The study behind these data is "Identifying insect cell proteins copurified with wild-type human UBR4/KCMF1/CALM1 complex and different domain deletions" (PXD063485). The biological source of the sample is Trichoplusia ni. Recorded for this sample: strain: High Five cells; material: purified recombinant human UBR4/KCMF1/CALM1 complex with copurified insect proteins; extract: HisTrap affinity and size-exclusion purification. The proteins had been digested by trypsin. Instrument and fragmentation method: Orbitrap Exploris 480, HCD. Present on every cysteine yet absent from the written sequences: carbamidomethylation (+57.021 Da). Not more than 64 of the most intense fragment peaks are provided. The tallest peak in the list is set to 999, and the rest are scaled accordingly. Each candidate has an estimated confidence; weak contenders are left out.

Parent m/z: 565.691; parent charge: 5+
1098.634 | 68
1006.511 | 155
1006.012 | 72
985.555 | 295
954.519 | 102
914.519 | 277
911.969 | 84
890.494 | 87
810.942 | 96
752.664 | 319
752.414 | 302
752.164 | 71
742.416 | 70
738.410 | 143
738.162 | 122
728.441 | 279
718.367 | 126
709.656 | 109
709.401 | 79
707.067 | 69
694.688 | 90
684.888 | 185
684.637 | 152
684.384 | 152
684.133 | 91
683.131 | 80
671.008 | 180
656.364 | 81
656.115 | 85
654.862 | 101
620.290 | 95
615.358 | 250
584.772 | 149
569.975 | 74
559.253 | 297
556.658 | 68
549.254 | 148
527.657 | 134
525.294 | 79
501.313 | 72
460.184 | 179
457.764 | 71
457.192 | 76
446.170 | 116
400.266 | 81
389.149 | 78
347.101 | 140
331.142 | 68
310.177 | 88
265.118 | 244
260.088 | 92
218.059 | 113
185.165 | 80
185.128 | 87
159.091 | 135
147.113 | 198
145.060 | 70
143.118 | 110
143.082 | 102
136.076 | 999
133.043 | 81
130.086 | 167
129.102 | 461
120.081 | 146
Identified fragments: F immonium (120.08) | y1-H2O (129.10) | y1-NH3 (130.09) | C(cam) immonium (133.04) | a2 (143.12) | y1 (147.11) | W immonium (159.09) | b3 (331.14) | internal GCE (347.10) | internal CEV (389.15) | y3 (400.27) | internal GCEV (446.17) | y7^2+ (457.76) | b4 (460.18) | y4 (501.31) | b5 (559.25) | y14^3+ (569.98) | y5 (615.36) | y17^3+ (671.01) | y18^3+ (694.69) | y19^3+ (718.37) | y6 (728.44) | y12^2+ (742.42) | y13^2+ (810.94) | y15^2+ (911.97) | y7 (914.52) | y8 (985.56) | y17^2+ (1006.01) | y17^2+ 13C (1006.51) | y9 (1098.63)
Call: IGCEVIAASTDSHFTHLAWINTPRK (99%)
Molecular formula: C125H194N36O37S
Calculated mass: 2823.4126 Da
Intensity explained: 48%
Cleavages seen: 18 of 24
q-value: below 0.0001
Taxon: Trichoplusia ni
Measured neutral mass: 2823.419 Da